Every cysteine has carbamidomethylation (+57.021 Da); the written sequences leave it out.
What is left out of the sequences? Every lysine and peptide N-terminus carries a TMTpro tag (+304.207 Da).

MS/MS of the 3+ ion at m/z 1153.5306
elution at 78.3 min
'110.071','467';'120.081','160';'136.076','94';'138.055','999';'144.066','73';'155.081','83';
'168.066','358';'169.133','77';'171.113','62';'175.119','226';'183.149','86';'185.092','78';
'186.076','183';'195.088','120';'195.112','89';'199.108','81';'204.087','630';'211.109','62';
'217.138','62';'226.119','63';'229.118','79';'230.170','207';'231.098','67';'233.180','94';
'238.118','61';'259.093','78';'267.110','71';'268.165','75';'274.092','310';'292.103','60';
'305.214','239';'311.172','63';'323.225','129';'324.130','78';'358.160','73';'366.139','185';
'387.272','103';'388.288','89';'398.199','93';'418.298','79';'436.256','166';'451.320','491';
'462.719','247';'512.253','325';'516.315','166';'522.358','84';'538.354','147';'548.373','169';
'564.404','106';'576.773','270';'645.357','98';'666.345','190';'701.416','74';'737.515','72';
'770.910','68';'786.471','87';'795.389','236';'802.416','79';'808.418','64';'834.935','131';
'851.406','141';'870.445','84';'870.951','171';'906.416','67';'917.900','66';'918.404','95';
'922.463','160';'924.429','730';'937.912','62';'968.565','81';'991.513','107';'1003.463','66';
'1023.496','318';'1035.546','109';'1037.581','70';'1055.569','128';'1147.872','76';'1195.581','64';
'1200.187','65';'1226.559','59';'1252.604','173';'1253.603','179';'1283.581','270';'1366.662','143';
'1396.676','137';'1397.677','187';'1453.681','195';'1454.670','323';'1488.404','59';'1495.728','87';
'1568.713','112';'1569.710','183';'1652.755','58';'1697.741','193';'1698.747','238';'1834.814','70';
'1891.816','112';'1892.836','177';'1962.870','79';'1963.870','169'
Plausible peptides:
  MTEEEVEMLVAGHEDSNGCINYEELVR with an M+1 precursor - outside chance
  MTEEEVEMLVAGHEDSN[Deamidated]GCINYEELVR - outside chance
The 1 Da shift has two readings: isotope or deamidation.
Neutral mass: 3457.570 Da (M+1 peak)
Assignments for the first candidate: 110.071: Imm-H, 136.076: Imm-Y, 175.119: y1, 305.214: whole tag, 324.130: internal GHE, 358.160: internal EEV, 387.272: y3, 436.256: b1, 516.315: y4, 645.357: y5, 666.345: b3, 795.389: b4, 808.418: y6, 906.416: b5-H2O, 917.900: y15++, 918.404: y15++ 13C, 922.463: y7, 924.429: b5, 937.912: y16-NH3++, 1023.496: b6, 1035.546: y8, 1195.581: y9, 1252.604: y10, 1253.603: y10 13C, 1283.581: b8, 1366.662: y11, 1396.676: b9, 1397.677: b9 13C, 1453.681: y12, 1495.728: b10, 1568.713: y13, 1569.710: y13 13C, 1697.741: y14, 1698.747: y14 13C, 1834.814: y15, 1891.816: y16, 1962.870: y17, 1963.870: y17 13C

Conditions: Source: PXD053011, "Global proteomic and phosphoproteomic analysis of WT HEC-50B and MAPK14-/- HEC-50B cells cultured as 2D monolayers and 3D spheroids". The sample analysed here came from Homo sapiens. Sample conditions: strain: HEC-50B; material: cells; time: 12 days culture; extract: phosphopeptides (Fe-NTA enrichment); mixed conditions: wild type and MAPK14 knockout, 2D monolayer and 3D spheroid; fraction: 2. Proteolysis was carried out with trypsin. Recorded with HCD fragmentation (instrument: Orbitrap Exploris 480).